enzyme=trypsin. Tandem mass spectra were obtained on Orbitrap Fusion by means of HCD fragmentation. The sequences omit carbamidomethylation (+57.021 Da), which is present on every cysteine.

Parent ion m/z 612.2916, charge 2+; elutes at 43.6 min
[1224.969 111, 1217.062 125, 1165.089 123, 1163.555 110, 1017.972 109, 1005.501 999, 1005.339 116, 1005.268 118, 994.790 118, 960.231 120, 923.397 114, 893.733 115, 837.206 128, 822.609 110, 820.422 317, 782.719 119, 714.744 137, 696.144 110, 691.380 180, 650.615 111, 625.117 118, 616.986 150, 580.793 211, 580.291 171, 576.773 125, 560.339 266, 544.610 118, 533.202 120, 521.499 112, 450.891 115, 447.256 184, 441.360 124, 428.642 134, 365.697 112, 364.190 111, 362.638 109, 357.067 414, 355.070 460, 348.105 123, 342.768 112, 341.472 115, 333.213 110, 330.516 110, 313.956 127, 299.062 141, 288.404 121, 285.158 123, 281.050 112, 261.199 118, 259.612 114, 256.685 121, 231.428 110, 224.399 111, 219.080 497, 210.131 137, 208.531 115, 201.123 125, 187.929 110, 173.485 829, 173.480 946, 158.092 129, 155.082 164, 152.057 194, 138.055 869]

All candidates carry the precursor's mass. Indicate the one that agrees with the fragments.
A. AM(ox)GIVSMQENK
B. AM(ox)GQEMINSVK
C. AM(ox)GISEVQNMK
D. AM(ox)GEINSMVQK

B
The matched b and y ions number 3 for A, 9 for B, 3 for C and 3 for D.

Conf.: confident
Fragment assignments:
y3+ 333.213
y4+ 447.256
y5+ 560.339
y6+ 691.380
y7+ 820.422
y9+ 1005.501
y10++ 576.773
b2+ 219.080
b5+ 533.202
b2-CH4SO+ 155.082
precursor-CH4SO++ 580.291
precursor-CH4SO++ isotope 580.793